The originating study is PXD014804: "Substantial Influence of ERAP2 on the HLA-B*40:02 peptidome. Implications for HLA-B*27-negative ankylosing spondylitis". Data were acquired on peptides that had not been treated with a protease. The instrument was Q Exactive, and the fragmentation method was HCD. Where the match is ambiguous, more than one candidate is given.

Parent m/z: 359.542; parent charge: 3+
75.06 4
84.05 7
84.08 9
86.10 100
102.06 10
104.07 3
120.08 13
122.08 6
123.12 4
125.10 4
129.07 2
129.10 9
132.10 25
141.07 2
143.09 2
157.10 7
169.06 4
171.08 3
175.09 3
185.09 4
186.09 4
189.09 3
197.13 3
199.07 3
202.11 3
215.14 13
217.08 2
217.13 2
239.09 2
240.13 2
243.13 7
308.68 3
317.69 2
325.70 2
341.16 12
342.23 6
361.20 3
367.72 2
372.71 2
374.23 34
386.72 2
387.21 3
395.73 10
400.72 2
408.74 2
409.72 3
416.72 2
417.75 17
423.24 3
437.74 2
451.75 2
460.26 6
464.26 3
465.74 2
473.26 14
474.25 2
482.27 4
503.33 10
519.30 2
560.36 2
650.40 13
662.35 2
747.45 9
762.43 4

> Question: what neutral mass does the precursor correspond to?
Neutral mass: 1075.604 Da; formula: (m/z − 1.00728) × 3.

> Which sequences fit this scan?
{"LESPFSRKL": 0.99}

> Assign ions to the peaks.
imm(L/I) 86.10, y6^2 374.23, y1 132.10, y7^2 417.75, b8^2 473.26, imm(F) 120.08, y5 650.40, a2 215.14, imm(E) 102.06, y4 503.33, imm(K-NH3) 84.08, y6 747.45, internal-SP-CO 157.10, b2 243.13, imm(E-H2O) 84.05, y8^2 482.27, internal-SP 185.09, b8-H2O^2 464.26, internal-ES-CO 189.09, internal-ES-H2O 199.07, y7-H2O^2 408.74, y5^2 325.70, internal-ES 217.08, internal-FSRK 519.30

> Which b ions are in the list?
b2 and b8.